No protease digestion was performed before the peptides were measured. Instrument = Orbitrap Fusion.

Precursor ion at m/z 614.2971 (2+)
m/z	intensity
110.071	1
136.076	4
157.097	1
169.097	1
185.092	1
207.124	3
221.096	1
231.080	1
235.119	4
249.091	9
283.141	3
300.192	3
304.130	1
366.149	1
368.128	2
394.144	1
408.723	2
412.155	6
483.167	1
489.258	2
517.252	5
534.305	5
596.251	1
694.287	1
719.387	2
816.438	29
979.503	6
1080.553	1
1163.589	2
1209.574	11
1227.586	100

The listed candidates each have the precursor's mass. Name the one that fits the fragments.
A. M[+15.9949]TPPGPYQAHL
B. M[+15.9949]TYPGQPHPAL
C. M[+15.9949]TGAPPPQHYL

B; M[+15.9949]TYPGQPHPAL. Matched b and y fragment ions: 3 for A, 10 for B and 3 for C.

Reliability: firm, 99%
Identified fragments: 300.192 y3 +PAL | 534.305 y5 +PH | 719.387 y7 +GQ | 816.438 y8 +P | 408.723 y8++ | 979.503 y9 +Y | 1080.553 y10 +T | 249.091 b2 +M[+15.9949]T | 412.155 b3 +Y | 694.287 b6 +PGQ | 185.092 b2-CH4SO | 231.080 b2-H2O | 394.144 b3-H2O | 221.096 a2 | 1227.586 p | 283.141 int. PGQ | 517.252 int. PGQPH | 110.071 H immonium | 136.076 Y immonium